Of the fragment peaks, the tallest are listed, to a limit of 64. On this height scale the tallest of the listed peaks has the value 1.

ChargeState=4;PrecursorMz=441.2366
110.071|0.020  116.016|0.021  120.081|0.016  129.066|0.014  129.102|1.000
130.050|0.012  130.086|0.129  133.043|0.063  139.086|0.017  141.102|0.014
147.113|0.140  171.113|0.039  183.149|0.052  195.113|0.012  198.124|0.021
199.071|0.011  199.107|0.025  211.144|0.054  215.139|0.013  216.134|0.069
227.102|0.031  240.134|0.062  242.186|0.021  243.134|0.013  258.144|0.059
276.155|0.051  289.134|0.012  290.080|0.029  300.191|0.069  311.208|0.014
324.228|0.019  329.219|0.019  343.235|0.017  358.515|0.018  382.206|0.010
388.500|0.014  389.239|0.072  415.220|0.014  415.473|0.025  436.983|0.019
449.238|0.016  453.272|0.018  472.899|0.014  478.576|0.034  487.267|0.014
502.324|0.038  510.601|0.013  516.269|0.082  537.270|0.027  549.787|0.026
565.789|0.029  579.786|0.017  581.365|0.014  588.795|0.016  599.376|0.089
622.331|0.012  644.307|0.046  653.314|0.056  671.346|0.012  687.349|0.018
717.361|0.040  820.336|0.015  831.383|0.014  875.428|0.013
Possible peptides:
#1 SKLKEC(+57.02)C(+57.02)EKPLLEK (confident)
Source protein: Albumin (ALB, P02768) | Organism: Homo sapiens | Observed mass: 1760.917 Da | Order not shown by the fragments: S1-K2, C6-K9
Peak assignments: y1+ = 147.11; y2+ = 276.16; y3+ = 389.24; y4+ = 502.32; y5+ = 599.38; y5++ = 300.19; y9++ = 588.80; y10++ = 653.31; y11++ = 717.36; y11+++ = 478.58; y12+++ = 516.27; b2+ = 216.13; b3+ = 329.22; b11++ = 687.35; y1-H2O+ = 129.10; y1-NH3+ = 130.09; y2-H2O+ = 258.14; y5-H2O+ = 581.37; y9-H2O++ = 579.79; y10-H2O++ = 644.31; b2-H2O+ = 198.12; b2-NH3+ = 199.11; b3-H2O+ = 311.21; p-NH3++++ = 436.98; internal PLL = 324.23; internal PLLE = 453.27; Imm-C(cam) = 133.04

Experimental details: The sample was prepared from Homo sapiens. Fragmentation was done with HCD.